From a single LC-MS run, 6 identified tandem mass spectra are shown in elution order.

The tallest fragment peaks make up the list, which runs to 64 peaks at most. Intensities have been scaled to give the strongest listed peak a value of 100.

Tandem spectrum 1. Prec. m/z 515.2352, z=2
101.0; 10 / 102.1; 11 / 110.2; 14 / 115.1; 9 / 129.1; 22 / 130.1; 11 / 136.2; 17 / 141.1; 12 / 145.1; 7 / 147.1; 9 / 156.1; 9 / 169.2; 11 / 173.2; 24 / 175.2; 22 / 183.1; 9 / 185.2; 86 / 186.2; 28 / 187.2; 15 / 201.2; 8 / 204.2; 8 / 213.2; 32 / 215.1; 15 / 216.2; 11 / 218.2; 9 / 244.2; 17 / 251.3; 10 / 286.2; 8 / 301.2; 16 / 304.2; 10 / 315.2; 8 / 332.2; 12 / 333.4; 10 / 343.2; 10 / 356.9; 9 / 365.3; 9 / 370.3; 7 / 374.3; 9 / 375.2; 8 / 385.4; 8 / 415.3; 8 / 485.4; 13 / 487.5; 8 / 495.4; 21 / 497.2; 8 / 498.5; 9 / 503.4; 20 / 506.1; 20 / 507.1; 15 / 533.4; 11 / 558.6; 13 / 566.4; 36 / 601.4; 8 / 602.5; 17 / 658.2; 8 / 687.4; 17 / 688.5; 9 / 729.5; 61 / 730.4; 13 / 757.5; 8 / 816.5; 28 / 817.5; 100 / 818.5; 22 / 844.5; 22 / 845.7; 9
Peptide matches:
  GGADYAYNAK | 99%
Explained peaks:
729.5 y6
566.4 y5
186.2 b3
844.5 y7
495.4 y4
136.2 Y immonium
301.2 b4
730.4 y6 isotope
332.2 y3
365.3 y6 2+
845.7 y7 isotope
218.2 y2
115.1 b2
147.1 y1
201.2 y2-NH3
315.2 y3-NH3

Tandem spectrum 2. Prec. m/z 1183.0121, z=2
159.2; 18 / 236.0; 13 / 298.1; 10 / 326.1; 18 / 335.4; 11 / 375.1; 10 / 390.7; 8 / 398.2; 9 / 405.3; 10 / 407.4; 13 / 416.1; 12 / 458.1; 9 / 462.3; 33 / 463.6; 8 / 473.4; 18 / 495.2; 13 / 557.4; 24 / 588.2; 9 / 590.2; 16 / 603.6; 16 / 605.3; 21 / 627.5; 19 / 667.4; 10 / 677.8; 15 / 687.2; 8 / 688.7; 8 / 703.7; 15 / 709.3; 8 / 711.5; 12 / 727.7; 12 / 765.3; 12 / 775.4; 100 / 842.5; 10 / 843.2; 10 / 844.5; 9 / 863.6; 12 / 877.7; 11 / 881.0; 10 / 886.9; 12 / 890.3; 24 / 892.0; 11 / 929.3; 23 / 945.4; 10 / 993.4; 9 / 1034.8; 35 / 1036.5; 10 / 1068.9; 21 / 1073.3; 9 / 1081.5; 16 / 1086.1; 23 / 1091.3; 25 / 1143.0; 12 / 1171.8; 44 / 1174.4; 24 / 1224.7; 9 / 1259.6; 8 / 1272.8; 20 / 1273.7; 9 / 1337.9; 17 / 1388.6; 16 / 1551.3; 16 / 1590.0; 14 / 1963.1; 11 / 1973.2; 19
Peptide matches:
  ADFATSTGENVTHGSDSPESAER | 99%
Explained peaks:
775.4 y7
1171.8 y11
1034.8 y10
462.3 y4
890.3 y8
1174.4 precursor-H2O 2+
1272.8 y12
159.2 a2
1388.6 b14
886.9 y17 2+
375.1 y3
405.3 b4
1273.7 y12 isotope

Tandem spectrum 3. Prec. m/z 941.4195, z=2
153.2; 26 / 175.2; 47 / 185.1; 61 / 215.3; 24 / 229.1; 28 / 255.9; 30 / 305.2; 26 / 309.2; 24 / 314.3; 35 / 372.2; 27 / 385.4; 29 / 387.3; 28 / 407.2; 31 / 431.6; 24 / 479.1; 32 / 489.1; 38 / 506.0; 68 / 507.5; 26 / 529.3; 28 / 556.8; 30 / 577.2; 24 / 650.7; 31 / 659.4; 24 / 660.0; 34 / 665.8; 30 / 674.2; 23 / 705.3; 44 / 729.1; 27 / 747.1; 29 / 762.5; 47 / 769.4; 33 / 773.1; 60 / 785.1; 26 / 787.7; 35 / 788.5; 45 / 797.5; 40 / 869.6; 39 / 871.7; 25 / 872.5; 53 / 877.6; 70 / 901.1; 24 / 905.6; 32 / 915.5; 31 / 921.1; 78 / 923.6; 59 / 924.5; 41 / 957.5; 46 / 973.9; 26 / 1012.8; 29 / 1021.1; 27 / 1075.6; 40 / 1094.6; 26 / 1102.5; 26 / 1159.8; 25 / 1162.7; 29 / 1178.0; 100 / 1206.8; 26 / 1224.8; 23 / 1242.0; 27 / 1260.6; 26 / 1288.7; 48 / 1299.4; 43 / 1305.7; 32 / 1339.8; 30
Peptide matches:
  AFGSDVQGYGIM[+15.9949]GYDSAK | 90%
Explained peaks:
762.5 b8
957.5 y9
705.3 b7
479.1 y9 2+
1305.7 y12
1102.5 y10-H2O
305.2 y3
577.2 b6

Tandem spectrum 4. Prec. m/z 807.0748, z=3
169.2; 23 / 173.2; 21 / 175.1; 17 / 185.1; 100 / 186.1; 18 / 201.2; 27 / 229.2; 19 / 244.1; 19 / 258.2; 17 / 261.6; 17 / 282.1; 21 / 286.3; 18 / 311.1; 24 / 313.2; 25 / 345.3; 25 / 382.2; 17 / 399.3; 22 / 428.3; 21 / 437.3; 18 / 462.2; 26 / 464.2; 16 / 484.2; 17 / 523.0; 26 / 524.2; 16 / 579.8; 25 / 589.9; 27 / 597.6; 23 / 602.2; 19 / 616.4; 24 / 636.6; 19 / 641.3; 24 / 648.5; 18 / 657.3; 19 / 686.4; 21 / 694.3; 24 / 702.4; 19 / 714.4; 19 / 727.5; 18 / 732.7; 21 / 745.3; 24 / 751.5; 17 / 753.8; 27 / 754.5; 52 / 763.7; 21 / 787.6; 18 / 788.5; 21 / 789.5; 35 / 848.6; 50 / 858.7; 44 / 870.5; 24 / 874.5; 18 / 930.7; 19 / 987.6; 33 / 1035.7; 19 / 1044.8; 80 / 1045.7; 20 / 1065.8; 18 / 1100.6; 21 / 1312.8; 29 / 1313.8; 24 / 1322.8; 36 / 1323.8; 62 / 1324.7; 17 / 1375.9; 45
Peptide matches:
  GDILVHAEGPNSGQPVTVADLSDK | 90%
Explained peaks:
1044.8 y10
848.6 y8
1375.9 b14
462.2 y4
523.0 y10 2+
399.3 b4
788.5 y23 3+
173.2 b2
1045.7 y10 isotope
930.7 y9-NH3
648.5 y6
286.3 b3
258.2 a3

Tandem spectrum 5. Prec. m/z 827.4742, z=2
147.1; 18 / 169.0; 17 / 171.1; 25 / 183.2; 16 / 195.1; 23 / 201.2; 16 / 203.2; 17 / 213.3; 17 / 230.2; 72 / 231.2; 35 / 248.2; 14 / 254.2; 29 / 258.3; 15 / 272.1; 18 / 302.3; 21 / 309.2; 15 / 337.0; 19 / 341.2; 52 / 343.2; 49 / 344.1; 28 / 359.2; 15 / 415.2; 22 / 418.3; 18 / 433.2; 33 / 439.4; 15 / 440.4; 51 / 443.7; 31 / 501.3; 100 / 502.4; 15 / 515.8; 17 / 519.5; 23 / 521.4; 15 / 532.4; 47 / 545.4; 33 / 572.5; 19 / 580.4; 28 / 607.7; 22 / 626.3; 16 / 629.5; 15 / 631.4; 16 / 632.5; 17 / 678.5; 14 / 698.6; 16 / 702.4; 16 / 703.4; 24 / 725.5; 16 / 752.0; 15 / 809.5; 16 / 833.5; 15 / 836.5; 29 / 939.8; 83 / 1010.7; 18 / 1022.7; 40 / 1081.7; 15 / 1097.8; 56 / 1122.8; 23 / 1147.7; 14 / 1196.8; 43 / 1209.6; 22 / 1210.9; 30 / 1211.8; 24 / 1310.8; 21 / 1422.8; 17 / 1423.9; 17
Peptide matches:
  SVATVVSAPVLEPGTVK | 98%
Explained peaks:
501.3 y5
939.8 y9
230.2 a3
1097.8 y11
341.2 b4-H2O
440.4 b5-H2O
1196.8 y12
1010.7 y10
147.1 y1
725.5 y7-H2O or y15-H2O 2+
626.3 b7-H2O
258.3 b3
359.2 b4
502.4 y5 isotope

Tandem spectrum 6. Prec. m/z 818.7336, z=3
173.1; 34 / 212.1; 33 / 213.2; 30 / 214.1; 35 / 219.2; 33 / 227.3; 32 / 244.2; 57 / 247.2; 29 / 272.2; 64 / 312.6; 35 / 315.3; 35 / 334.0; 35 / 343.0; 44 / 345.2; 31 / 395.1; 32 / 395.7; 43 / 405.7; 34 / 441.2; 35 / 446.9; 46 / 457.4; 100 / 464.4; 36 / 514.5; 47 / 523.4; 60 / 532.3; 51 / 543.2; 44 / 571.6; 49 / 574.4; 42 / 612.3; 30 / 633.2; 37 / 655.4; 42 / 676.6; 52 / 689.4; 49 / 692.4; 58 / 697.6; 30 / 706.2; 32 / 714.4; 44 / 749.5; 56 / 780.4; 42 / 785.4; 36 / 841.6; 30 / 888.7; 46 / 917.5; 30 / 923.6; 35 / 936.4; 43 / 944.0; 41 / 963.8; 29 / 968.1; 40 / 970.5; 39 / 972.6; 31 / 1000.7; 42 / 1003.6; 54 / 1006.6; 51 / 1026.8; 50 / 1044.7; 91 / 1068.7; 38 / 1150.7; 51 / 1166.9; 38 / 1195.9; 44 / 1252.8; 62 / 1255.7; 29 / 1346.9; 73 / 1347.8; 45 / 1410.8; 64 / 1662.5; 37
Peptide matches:
  RKGDPLLYTPDEVDYM[+15.9949]DVSPK | 90%
Explained peaks:
457.4 b4
1044.7 b9
1410.8 y12
692.4 y6
244.2 y2
571.6 b10 2+
970.5 y8
706.2 y12 2+
697.6 y12-NH3 2+

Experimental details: Enzyme: trypsin. MS2 fragmentation method: HCD. The fragment scans are low resolution (about ±0.5 m/z).